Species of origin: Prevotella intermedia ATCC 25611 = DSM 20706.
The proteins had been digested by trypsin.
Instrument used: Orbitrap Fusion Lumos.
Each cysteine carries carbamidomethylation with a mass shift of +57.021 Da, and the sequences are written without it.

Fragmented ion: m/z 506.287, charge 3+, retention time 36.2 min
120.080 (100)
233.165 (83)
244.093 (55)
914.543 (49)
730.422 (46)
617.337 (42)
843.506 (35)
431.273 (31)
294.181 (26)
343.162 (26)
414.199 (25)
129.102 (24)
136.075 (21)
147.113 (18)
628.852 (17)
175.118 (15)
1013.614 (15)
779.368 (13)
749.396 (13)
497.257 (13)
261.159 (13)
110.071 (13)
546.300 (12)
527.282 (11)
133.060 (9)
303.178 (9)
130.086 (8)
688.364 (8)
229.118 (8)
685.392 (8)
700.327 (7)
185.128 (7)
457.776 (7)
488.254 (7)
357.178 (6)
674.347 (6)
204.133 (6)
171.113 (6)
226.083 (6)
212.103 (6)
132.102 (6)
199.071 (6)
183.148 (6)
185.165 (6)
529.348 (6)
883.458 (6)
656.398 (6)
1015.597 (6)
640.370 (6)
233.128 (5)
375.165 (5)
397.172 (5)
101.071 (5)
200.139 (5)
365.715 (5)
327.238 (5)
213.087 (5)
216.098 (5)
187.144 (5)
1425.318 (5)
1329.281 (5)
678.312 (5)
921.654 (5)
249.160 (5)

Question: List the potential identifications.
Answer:
* FIDQVAIIADQRK [very strong, 99%]

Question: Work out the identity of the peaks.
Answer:
ion	m/z
imm(F)	120.080
a2+	233.165
internal DQ	244.093
y8+	914.543
y6+	730.422
y5+	617.337
y7+	843.506
y3+	431.273
internal DQV	343.162
internal DQVA	414.199
y1-H2O+	129.102
y1+	147.113
y11++	628.852
y9+	1013.614
b2+	261.159
y4+	546.300
y1-NH3+	130.086
internal ID	229.118
y12++	685.392
internal AI	185.128
y8++	457.776
internal IDQ	357.178
b6+	674.347
internal VA	171.113
imm(Q)	101.071
y6++	365.715
internal DQ-CO	216.098

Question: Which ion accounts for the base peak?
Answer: The m/z 120.080 peak is imm(F), meaning the immonium ion of phenylalanine.

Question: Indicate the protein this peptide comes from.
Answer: Long-chain fatty acid--CoA ligase (CTI18_02570, A0A2G8IA38), residues 491 to 503; number of other genes with the same peptide: 11.